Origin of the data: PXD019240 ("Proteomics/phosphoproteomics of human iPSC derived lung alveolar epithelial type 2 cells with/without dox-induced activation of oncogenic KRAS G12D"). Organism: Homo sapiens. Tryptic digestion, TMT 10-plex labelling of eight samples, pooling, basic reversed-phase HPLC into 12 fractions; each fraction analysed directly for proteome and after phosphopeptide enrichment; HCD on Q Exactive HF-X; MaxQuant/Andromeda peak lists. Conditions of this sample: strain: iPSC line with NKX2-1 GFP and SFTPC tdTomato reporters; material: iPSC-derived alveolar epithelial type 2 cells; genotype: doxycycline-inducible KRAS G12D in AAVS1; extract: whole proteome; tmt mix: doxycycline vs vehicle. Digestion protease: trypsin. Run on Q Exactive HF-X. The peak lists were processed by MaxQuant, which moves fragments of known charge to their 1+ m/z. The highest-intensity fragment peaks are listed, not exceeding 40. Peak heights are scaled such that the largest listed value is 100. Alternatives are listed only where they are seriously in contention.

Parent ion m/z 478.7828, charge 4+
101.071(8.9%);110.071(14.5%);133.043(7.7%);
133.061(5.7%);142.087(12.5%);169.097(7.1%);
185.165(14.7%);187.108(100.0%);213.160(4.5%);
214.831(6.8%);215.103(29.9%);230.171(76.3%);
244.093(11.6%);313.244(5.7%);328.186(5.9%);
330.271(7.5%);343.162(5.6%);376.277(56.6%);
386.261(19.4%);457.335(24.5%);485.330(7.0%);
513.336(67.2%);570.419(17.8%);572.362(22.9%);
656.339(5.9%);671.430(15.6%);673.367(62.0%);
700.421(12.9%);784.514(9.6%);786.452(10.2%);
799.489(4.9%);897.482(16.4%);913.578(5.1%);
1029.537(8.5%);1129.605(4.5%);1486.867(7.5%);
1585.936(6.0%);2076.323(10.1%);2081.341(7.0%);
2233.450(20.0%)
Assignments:
101.07: Imm-Q
110.07: Imm-H
133.04: Imm-C(cam)
185.17: internal-VI-CO
187.11: a2
213.16: internal-VI
215.10: b2
230.17: whole tag
244.09: internal-DQ
328.19: b3
343.16: internal-VDQ
376.28: y1
457.34: internal-VK[+229.1629]
513.34: y2
570.42: internal-IVK[+229.1629]
572.36: internal-K[+229.1629]VD
656.34: y3-NH3
671.43: internal-VK[+229.1629]VD
673.37: y3
700.42: internal-K[+229.1629]VDQ
784.51: b5
786.45: y4
897.48: y5-NH3
1029.54: y6
Putative peptide: DVIVK[+229.1629]VDQIC[+57.0215]HK[+229.1629] (confident, 99%)
Modifications: a TMT 6/10/11-plex tag on K5, carbamidomethylation on C10 and a TMT 6/10/11-plex tag on K12
Formula: C79[13C]8H148N20[15N]2O23S
Matched intensity: 82%
Bond coverage: 8 of 11
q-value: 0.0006
Protein match: SUMO-activating enzyme subunit 1 (SAE1, Q9UBE0)
Location: 137-148
Species: Homo sapiens
Order taken from the database: D1-V2, V4-K5, D7-Q8